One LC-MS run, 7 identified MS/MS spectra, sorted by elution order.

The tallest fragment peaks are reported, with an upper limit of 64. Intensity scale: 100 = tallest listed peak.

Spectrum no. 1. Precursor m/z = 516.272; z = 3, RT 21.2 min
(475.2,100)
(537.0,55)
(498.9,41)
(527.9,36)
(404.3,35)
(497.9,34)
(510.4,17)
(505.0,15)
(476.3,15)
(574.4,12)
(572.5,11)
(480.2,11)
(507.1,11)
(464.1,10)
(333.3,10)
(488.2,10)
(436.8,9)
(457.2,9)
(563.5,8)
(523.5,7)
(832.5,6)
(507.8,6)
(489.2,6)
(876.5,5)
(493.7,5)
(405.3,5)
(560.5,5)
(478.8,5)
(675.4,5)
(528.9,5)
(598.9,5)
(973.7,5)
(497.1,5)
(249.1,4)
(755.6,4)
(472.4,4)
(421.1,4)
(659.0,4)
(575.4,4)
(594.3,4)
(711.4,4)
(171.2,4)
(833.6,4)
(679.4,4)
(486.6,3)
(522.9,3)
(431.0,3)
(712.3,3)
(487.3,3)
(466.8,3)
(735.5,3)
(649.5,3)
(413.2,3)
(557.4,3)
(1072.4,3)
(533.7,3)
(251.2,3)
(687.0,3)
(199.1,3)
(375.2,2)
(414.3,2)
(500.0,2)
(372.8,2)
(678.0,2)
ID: IHTTYQQTVAATGR
P(correct): 99%
Molecular formula: C66H107N21O22
Intensity explained: 54%
Fragment ions:
(475.2,100) y5
(537.0,55) b9^2+
(498.9,41) n/a
(527.9,36) b9-H2O^2+
(404.3,35) y4
(497.9,34) n/a
(510.4,17) prec-H2O^3+
(505.0,15) n/a
(476.3,15) y5 13C
(574.4,12) y6
(572.5,11) b10^2+
(480.2,11) n/a
(507.1,11) n/a
(464.1,10) n/a
(333.3,10) y3
(488.2,10) n/a
(436.8,9) b7^2+
(457.2,9) y5-H2O or y9-H2O^2+
(563.5,8) n/a
(523.5,7) n/a
(832.5,6) n/a
(507.8,6) n/a
(489.2,6) n/a
(876.5,5) n/a
(493.7,5) n/a
(405.3,5) y4 13C
(560.5,5) n/a
(478.8,5) n/a
(675.4,5) y7
(528.9,5) n/a
(598.9,5) n/a
(973.7,5) b8
(497.1,5) n/a
(249.1,4) n/a
(755.6,4) n/a
(472.4,4) n/a
(421.1,4) n/a
(659.0,4) n/a
(575.4,4) y6 13C
(594.3,4) n/a
(711.4,4) n/a
(171.2,4) n/a
(833.6,4) n/a
(679.4,4) n/a
(486.6,3) n/a
(522.9,3) n/a
(431.0,3) n/a
(712.3,3) n/a
(487.3,3) b8^2+
(466.8,3) n/a
(735.5,3) n/a
(649.5,3) n/a
(413.2,3) n/a
(557.4,3) n/a
(1072.4,3) n/a
(533.7,3) n/a
(251.2,3) b2
(687.0,3) b13^2+
(199.1,3) n/a
(375.2,2) n/a
(414.3,2) n/a
(500.0,2) n/a
(372.8,2) n/a
(678.0,2) n/a

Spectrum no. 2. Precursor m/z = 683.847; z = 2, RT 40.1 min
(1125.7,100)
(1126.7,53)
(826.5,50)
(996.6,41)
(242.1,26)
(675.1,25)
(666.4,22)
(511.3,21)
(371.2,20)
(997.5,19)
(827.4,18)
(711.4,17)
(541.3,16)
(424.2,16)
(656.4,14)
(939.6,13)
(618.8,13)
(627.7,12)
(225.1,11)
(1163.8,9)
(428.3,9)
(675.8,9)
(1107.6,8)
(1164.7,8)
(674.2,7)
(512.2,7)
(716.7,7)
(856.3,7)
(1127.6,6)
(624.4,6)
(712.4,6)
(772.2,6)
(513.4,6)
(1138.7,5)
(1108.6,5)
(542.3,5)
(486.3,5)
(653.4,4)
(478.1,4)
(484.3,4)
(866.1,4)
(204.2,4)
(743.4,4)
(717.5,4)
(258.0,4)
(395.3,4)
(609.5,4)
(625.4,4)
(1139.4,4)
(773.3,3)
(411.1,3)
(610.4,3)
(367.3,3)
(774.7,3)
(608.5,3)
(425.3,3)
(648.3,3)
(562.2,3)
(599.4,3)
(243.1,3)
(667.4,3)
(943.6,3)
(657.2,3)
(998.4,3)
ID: IQEGIDSLSGYGK
P(correct): 99%
Molecular formula: C59H95N15O22
Intensity explained: 76%
Fragment ions:
(1125.7,100) y11
(1126.7,53) y11 13C
(826.5,50) y8
(996.6,41) y10
(242.1,26) b2
(675.1,25) prec-H2O^2+
(666.4,22) n/a
(511.3,21) y5
(371.2,20) b3
(997.5,19) y10 13C
(827.4,18) y8 13C
(711.4,17) y7
(541.3,16) b5
(424.2,16) y4
(656.4,14) b6
(939.6,13) y9
(618.8,13) n/a
(627.7,12) y12^2+
(225.1,11) b2-NH3
(1163.8,9) b11
(428.3,9) b4
(675.8,9) n/a
(1107.6,8) y11-H2O
(1164.7,8) b11 13C
(674.2,7) n/a
(512.2,7) y5 13C
(716.7,7) n/a
(856.3,7) n/a
(1127.6,6) n/a
(624.4,6) y6
(712.4,6) y7 13C
(772.2,6) n/a
(513.4,6) n/a
(1138.7,5) n/a
(1108.6,5) n/a
(542.3,5) b5 13C
(486.3,5) n/a
(653.4,4) n/a
(478.1,4) n/a
(484.3,4) n/a
(866.1,4) n/a
(204.2,4) y2
(743.4,4) b7
(717.5,4) n/a
(258.0,4) n/a
(395.3,4) n/a
(609.5,4) n/a
(625.4,4) n/a
(1139.4,4) n/a
(773.3,3) n/a
(411.1,3) n/a
(610.4,3) n/a
(367.3,3) y3
(774.7,3) n/a
(608.5,3) n/a
(425.3,3) y4 13C
(648.3,3) n/a
(562.2,3) n/a
(599.4,3) n/a
(243.1,3) n/a
(667.4,3) n/a
(943.6,3) b9
(657.2,3) b6 13C
(998.4,3) n/a

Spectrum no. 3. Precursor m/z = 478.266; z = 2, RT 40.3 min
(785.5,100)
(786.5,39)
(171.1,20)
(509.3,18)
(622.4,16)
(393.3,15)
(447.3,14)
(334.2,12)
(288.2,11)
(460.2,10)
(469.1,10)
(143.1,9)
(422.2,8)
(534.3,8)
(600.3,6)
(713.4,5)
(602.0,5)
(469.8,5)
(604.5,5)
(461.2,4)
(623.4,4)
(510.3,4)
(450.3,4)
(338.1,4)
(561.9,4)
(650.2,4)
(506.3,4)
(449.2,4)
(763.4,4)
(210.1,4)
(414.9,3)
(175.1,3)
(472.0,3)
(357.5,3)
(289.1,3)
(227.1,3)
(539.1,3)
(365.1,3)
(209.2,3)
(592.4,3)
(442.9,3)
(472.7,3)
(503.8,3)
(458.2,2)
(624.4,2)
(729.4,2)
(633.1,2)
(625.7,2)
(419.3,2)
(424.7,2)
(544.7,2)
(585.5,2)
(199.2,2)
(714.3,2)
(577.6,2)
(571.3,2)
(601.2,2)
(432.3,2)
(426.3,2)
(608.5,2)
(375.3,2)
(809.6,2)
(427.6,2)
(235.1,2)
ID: AVYLSGAFK
P(correct): 99%
Molecular formula: C46H70N10O12
Intensity explained: 64%
Fragment ions:
(785.5,100) y7
(786.5,39) y7 13C
(171.1,20) b2
(509.3,18) y5
(622.4,16) y6
(393.3,15) y7^2+
(447.3,14) b4
(334.2,12) b3
(288.2,11) n/a
(460.2,10) n/a
(469.1,10) prec-H2O^2+
(143.1,9) a2
(422.2,8) y4
(534.3,8) b5
(600.3,6) n/a
(713.4,5) n/a
(602.0,5) n/a
(469.8,5) n/a
(604.5,5) n/a
(461.2,4) n/a
(623.4,4) y6 13C
(510.3,4) y5 13C
(450.3,4) n/a
(338.1,4) n/a
(561.9,4) n/a
(650.2,4) n/a
(506.3,4) a5
(449.2,4) n/a
(763.4,4) n/a
(210.1,4) n/a
(414.9,3) n/a
(175.1,3) n/a
(472.0,3) n/a
(357.5,3) n/a
(289.1,3) n/a
(227.1,3) n/a
(539.1,3) n/a
(365.1,3) n/a
(209.2,3) n/a
(592.4,3) n/a
(442.9,3) n/a
(472.7,3) n/a
(503.8,3) n/a
(458.2,2) n/a
(624.4,2) n/a
(729.4,2) n/a
(633.1,2) n/a
(625.7,2) n/a
(419.3,2) a4
(424.7,2) n/a
(544.7,2) n/a
(585.5,2) n/a
(199.2,2) n/a
(714.3,2) n/a
(577.6,2) n/a
(571.3,2) n/a
(601.2,2) n/a
(432.3,2) n/a
(426.3,2) n/a
(608.5,2) n/a
(375.3,2) n/a
(809.6,2) n/a
(427.6,2) n/a
(235.1,2) n/a

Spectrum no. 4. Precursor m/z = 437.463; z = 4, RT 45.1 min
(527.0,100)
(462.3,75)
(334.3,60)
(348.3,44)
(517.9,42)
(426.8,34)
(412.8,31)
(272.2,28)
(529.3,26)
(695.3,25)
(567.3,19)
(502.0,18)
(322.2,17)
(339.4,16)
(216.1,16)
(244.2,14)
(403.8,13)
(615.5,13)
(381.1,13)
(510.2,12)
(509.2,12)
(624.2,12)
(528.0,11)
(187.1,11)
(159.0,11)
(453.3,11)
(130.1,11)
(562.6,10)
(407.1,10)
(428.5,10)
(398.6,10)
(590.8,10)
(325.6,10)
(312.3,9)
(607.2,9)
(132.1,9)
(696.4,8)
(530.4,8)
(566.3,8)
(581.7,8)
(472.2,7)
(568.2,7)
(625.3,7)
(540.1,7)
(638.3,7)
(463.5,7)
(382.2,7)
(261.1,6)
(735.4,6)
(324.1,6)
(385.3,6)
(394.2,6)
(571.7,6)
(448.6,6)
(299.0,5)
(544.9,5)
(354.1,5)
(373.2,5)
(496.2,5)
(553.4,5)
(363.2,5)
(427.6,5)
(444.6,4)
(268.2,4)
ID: GWHWGAEAWHGSLPR
P(correct): 99%
Molecular formula: C82H107N25O19
Intensity explained: 60%
Fragment ions:
(527.0,100) y9^2+
(462.3,75) y8^2+
(334.3,60) n/a
(348.3,44) b6^2+
(517.9,42) y9-H2O^2+
(426.8,34) y7^2+
(412.8,31) b7^2+
(272.2,28) y2
(529.3,26) y5
(695.3,25) b6
(567.3,19) b4
(502.0,18) n/a
(322.2,17) n/a
(339.4,16) n/a
(216.1,16) a2
(244.2,14) b2
(403.8,13) b7-H2O^2+
(615.5,13) n/a
(381.1,13) b3
(510.2,12) n/a
(509.2,12) n/a
(624.2,12) b5
(528.0,11) n/a
(187.1,11) n/a
(159.0,11) immonium W
(453.3,11) y8-H2O^2+
(130.1,11) n/a
(562.6,10) y10^2+
(407.1,10) n/a
(428.5,10) n/a
(398.6,10) n/a
(590.8,10) y11^2+
(325.6,10) n/a
(312.3,9) n/a
(607.2,9) n/a
(132.1,9) n/a
(696.4,8) b6 13C
(530.4,8) y5 13C
(566.3,8) n/a
(581.7,8) n/a
(472.2,7) n/a
(568.2,7) b4 13C
(625.3,7) n/a
(540.1,7) n/a
(638.3,7) b11^2+
(463.5,7) n/a
(382.2,7) n/a
(261.1,6) n/a
(735.4,6) n/a
(324.1,6) n/a
(385.3,6) y3
(394.2,6) n/a
(571.7,6) n/a
(448.6,6) n/a
(299.0,5) n/a
(544.9,5) n/a
(354.1,5) n/a
(373.2,5) n/a
(496.2,5) n/a
(553.4,5) n/a
(363.2,5) b3-H2O
(427.6,5) n/a
(444.6,4) n/a
(268.2,4) n/a

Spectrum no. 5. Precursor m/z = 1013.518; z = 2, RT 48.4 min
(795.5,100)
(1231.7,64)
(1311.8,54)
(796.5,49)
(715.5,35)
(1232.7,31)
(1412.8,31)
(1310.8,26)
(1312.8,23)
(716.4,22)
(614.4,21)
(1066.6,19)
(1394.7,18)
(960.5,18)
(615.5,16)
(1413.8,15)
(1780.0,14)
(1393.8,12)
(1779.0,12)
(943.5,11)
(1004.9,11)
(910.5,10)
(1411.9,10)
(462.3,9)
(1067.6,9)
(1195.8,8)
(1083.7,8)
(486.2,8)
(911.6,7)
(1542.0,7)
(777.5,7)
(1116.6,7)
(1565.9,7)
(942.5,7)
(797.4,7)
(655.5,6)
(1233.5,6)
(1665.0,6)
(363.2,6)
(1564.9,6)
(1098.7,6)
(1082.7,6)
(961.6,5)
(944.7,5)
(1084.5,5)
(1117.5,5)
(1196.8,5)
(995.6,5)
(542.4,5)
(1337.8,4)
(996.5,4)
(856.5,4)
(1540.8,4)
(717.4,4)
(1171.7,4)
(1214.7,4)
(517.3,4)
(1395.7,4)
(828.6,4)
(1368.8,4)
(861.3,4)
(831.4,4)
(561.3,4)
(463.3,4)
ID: LSGEVFGGGGVGVDPHVVDTK
P(correct): 99%
Molecular formula: C89H140N24O30
Intensity explained: 58%
Fragment ions:
(795.5,100) y7
(1231.7,64) b14
(1311.8,54) n/a
(796.5,49) y7 13C
(715.5,35) n/a
(1232.7,31) b14 13C
(1412.8,31) n/a
(1310.8,26) b15-H2O
(1312.8,23) n/a
(716.4,22) n/a
(614.4,21) n/a
(1066.6,19) y10
(1394.7,18) n/a
(960.5,18) b11
(615.5,16) n/a
(1413.8,15) n/a
(1780.0,14) b19 13C
(1393.8,12) y15
(1779.0,12) b19
(943.5,11) b11-NH3
(1004.9,11) prec-H2O^2+
(910.5,10) y8
(1411.9,10) n/a
(462.3,9) y4
(1067.6,9) y10 13C
(1195.8,8) n/a
(1083.7,8) n/a
(486.2,8) b5
(911.6,7) y8 13C
(1542.0,7) n/a
(777.5,7) y7-H2O
(1116.6,7) b13
(1565.9,7) b17 13C
(942.5,7) b11-H2O
(797.4,7) n/a
(655.5,6) n/a
(1233.5,6) n/a
(1665.0,6) n/a
(363.2,6) y3
(1564.9,6) b17
(1098.7,6) b13-H2O
(1082.7,6) n/a
(961.6,5) b11 13C
(944.7,5) b11-NH3 13C
(1084.5,5) n/a
(1117.5,5) b13 13C
(1196.8,5) n/a
(995.6,5) n/a
(542.4,5) n/a
(1337.8,4) n/a
(996.5,4) n/a
(856.5,4) n/a
(1540.8,4) y16
(717.4,4) n/a
(1171.7,4) n/a
(1214.7,4) b14-NH3
(517.3,4) n/a
(1395.7,4) n/a
(828.6,4) n/a
(1368.8,4) n/a
(861.3,4) b10
(831.4,4) n/a
(561.3,4) y5
(463.3,4) y4 13C

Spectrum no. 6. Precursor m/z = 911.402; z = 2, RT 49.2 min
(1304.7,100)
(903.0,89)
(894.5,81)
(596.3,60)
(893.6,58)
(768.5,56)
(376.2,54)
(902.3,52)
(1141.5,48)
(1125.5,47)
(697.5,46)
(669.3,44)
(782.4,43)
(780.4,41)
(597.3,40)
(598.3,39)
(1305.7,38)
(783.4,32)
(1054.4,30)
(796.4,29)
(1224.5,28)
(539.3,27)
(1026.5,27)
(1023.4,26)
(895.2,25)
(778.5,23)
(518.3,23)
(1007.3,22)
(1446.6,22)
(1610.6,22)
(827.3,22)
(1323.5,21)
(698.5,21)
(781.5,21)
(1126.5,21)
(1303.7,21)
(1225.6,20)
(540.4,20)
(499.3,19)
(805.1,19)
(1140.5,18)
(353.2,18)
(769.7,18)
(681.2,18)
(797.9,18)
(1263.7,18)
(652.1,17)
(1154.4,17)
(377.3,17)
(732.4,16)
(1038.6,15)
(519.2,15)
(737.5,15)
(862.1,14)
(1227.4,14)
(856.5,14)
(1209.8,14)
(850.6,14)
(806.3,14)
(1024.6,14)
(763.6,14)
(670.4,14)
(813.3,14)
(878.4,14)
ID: GKLSLVVASDDDEDDED
P(correct): 90%
Molecular formula: C73H116N18O36
Intensity explained: 24%
Fragment ions:
(1304.7,100) n/a
(903.0,89) n/a
(894.5,81) n/a
(596.3,60) n/a
(893.6,58) n/a
(768.5,56) b8
(376.2,54) n/a
(902.3,52) prec-H2O^2+
(1141.5,48) n/a
(1125.5,47) y10
(697.5,46) b7
(669.3,44) n/a
(782.4,43) n/a
(780.4,41) b15^2+
(597.3,40) n/a
(598.3,39) n/a
(1305.7,38) n/a
(783.4,32) n/a
(1054.4,30) y9
(796.4,29) n/a
(1224.5,28) y11
(539.3,27) n/a
(1026.5,27) n/a
(1023.4,26) n/a
(895.2,25) n/a
(778.5,23) n/a
(518.3,23) n/a
(1007.3,22) n/a
(1446.6,22) n/a
(1610.6,22) n/a
(827.3,22) n/a
(1323.5,21) y12
(698.5,21) b7 13C
(781.5,21) n/a
(1126.5,21) y10 13C
(1303.7,21) n/a
(1225.6,20) y11 13C
(540.4,20) n/a
(499.3,19) b5
(805.1,19) n/a
(1140.5,18) n/a
(353.2,18) n/a
(769.7,18) b8 13C
(681.2,18) n/a
(797.9,18) n/a
(1263.7,18) n/a
(652.1,17) n/a
(1154.4,17) n/a
(377.3,17) n/a
(732.4,16) n/a
(1038.6,15) n/a
(519.2,15) n/a
(737.5,15) y6
(862.1,14) n/a
(1227.4,14) n/a
(856.5,14) n/a
(1209.8,14) n/a
(850.6,14) n/a
(806.3,14) n/a
(1024.6,14) n/a
(763.6,14) n/a
(670.4,14) n/a
(813.3,14) n/a
(878.4,14) n/a

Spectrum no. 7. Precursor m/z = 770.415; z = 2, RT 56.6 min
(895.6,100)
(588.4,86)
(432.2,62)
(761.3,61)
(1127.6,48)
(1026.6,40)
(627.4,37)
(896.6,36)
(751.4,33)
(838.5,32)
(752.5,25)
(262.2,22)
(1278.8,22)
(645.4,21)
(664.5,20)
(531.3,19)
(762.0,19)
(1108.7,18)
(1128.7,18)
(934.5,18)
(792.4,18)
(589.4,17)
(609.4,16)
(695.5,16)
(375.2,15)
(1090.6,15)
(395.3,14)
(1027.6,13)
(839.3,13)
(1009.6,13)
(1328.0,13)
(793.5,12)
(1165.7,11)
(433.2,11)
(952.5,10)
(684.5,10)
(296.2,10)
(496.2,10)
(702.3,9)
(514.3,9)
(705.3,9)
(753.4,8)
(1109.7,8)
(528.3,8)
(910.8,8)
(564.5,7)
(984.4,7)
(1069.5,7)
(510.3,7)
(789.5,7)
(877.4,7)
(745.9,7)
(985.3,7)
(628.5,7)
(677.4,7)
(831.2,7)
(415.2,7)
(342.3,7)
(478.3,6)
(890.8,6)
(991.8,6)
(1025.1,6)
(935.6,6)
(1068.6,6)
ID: LVTVTMGSYGVGISR
P(correct): 99%
Molecular formula: C67H114N18O21S
Intensity explained: 79%
Fragment ions:
(895.6,100) y9
(588.4,86) y6
(432.2,62) y4
(761.3,61) prec-H2O^2+
(1127.6,48) y11
(1026.6,40) y10
(627.4,37) b6-H2O
(896.6,36) y9 13C
(751.4,33) y7
(838.5,32) y8
(752.5,25) n/a
(262.2,22) y2
(1278.8,22) b13
(645.4,21) b6
(664.5,20) y13^2+
(531.3,19) y5
(762.0,19) n/a
(1108.7,18) b11
(1128.7,18) y11 13C
(934.5,18) b9-H2O
(792.4,18) n/a
(589.4,17) y6 13C
(609.4,16) n/a
(695.5,16) n/a
(375.2,15) y3
(1090.6,15) b11-H2O
(395.3,14) b4-H2O
(1027.6,13) y10 13C
(839.3,13) y8 13C
(1009.6,13) b10
(1328.0,13) n/a
(793.5,12) n/a
(1165.7,11) b12
(433.2,11) y4 13C
(952.5,10) b9
(684.5,10) b7-H2O
(296.2,10) b3-H2O
(496.2,10) n/a
(702.3,9) b7
(514.3,9) b5
(705.3,9) n/a
(753.4,8) n/a
(1109.7,8) b11 13C
(528.3,8) n/a
(910.8,8) n/a
(564.5,7) y11^2+
(984.4,7) n/a
(1069.5,7) n/a
(510.3,7) n/a
(789.5,7) b8
(877.4,7) y9-H2O
(745.9,7) n/a
(985.3,7) n/a
(628.5,7) b6-H2O 13C
(677.4,7) n/a
(831.2,7) n/a
(415.2,7) y4-NH3
(342.3,7) n/a
(478.3,6) n/a
(890.8,6) n/a
(991.8,6) n/a
(1025.1,6) n/a
(935.6,6) b9-H2O 13C
(1068.6,6) n/a

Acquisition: The sample derives from Cutibacterium granulosum DSM 20700. Protease used: trypsin. The peptide ions were fragmented by CID; the mass spectrometer was Orbitrap Fusion Lumos. Fragment tolerance: 0.5 m/z.